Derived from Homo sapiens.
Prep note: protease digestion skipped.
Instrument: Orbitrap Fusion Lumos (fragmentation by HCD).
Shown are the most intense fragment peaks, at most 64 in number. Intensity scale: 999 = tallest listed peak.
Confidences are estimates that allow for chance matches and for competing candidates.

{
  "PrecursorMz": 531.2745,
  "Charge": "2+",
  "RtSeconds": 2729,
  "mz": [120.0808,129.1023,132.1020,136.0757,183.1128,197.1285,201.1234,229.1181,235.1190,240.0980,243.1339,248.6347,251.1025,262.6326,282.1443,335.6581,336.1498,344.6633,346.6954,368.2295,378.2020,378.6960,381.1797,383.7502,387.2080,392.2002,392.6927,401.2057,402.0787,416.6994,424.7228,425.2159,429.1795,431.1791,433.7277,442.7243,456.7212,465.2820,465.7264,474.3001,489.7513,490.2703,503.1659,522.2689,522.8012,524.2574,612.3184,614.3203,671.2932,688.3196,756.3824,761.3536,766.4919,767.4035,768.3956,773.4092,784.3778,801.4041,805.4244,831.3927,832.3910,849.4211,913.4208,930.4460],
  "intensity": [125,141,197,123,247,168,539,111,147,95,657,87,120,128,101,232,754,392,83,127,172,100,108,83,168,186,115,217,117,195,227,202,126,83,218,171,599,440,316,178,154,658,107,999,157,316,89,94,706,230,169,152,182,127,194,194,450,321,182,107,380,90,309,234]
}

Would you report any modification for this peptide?
Yes (oxidation on M5).

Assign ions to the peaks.
132.1020	y1
805.4244	y6
688.3196	b5
344.6633	b5^2
801.4041	b6
401.2057	b6^2
930.4460	b7
465.7264	b7^2
243.1339	y2-18
240.0980	b2-17
524.2574	b4-17
262.6326	b4-17^2
671.2932	b5-17
335.6581	b5-18^2
336.1498	b5-17^2
784.3778	b6-17
392.2002	b6-18^2
392.6927	b6-17^2
913.4208	b7-17
456.7212	b7-18^2
773.4092	a6
522.2689	precursor-18^2

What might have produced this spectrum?
QQRQM(ox)LEI
Estimated confidence: 99%

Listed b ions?
b5, b6 and b7.

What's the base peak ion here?
The signal at m/z 522.2689 is annotated precursor-18^2: the whole peptide after loss of water.

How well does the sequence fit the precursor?
The m/z should be 531.2740 in theory, so the error is +0.9 ppm.